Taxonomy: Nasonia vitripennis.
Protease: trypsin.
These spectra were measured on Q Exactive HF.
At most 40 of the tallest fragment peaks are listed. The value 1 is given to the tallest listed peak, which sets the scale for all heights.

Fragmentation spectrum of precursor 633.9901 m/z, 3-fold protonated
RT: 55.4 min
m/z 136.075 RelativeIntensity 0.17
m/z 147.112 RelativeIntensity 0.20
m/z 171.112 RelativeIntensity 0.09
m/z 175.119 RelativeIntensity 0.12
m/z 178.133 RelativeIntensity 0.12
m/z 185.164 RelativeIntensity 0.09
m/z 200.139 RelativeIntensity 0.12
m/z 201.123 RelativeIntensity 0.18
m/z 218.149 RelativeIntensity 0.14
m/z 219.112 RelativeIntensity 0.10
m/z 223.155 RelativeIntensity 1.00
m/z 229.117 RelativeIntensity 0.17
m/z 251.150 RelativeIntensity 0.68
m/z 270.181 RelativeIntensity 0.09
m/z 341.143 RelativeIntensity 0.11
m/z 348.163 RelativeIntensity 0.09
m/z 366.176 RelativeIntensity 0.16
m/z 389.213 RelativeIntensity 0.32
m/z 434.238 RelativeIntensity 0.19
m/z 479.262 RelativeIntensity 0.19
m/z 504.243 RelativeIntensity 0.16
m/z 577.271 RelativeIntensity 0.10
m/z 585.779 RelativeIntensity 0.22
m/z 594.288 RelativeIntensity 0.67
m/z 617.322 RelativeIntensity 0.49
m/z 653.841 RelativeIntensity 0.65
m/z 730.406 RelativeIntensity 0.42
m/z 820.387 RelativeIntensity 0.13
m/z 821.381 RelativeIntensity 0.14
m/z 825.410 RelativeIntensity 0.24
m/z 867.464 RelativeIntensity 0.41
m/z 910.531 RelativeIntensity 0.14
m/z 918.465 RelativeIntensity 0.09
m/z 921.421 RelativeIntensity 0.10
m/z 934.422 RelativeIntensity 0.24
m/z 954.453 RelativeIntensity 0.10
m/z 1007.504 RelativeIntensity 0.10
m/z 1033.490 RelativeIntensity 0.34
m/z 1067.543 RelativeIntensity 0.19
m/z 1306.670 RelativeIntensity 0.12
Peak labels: 223.155: a2, 251.150: b2, 594.288: b5, 653.841: y12++, 617.322: y6, 730.406: y7, 867.464: y8, 1033.490: b9, 389.213: y4, 934.422: b8, 825.410: y15++, 585.779: b10++, 147.112: y1, 434.238: y8++, 479.262: b4, 201.123: y2-NH3, 229.117: int(ID), 504.243: y5, 366.176: b3, 218.149: y2, 820.387: b7, 200.139: y2-H2O, 1306.670: y12, 341.143: int(PEN), 577.271: b10-NH3++, 348.163: b3-H2O
Matches:
#1 HIDIDPENVHILDGNAK (near certain, 99%)
Modifications: none
Formula: C82H130N24O28
Calculated mass: 1898.9486 Da
Precursor mass error: -0.1 ppm
Share of listed intensity explained: 82%
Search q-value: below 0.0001
Protein's organism: Nasonia vitripennis
Residues whose order the peaks leave open: H1-I2, P6-E7, G14-N15